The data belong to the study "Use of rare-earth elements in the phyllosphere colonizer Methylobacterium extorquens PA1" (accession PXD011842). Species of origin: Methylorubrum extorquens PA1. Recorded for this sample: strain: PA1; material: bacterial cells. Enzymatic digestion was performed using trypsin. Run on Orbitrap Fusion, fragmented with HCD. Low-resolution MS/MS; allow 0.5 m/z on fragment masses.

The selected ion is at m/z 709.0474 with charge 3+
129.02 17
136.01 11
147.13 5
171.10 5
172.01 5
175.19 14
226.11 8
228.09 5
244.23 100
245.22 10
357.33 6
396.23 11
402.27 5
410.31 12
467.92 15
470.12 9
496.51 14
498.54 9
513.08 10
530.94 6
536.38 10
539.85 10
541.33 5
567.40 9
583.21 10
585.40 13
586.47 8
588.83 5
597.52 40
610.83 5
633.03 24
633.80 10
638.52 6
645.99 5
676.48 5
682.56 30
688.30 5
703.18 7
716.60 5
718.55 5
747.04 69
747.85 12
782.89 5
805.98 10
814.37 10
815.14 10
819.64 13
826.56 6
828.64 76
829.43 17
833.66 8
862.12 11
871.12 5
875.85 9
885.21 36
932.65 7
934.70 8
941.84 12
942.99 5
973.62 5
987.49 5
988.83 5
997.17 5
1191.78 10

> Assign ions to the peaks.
[(147.13, "y1+"), (244.23, "y2+"), (357.33, "y3+"), (410.31, "b7++"), (467.92, "b8++"), (496.51, "b9++"), (498.54, "b14+++"), (530.94, "b10-H2O++"), (539.85, "b10++"), (567.40, "b5-H2O+"), (585.40, "b5+"), (597.52, "b11++"), (633.03, "b12++"), (682.56, "b6+ or b13++"), (703.18, "p-H2O+++"), (747.04, "b14++"), (819.64, "b7+ or b15-H2O++"), (828.64, "b15++"), (885.21, "b16++"), (932.65, "y8+"), (934.70, "b8+"), (941.84, "b17++"), (973.62, "b9-H2O+"), (1191.78, "y11+")]

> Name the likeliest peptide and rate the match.
RLTLTPHDGSDAVEYLIPK
Assignment confidence: almost certain

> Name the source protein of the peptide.
DNA-directed RNA polymerase subunit beta' (rpoC, A9W8N9), residues 1176 to 1194.

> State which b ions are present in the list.
b5, b7, b8, b9, b10, b11, b12, b14, b15, b16 and b17.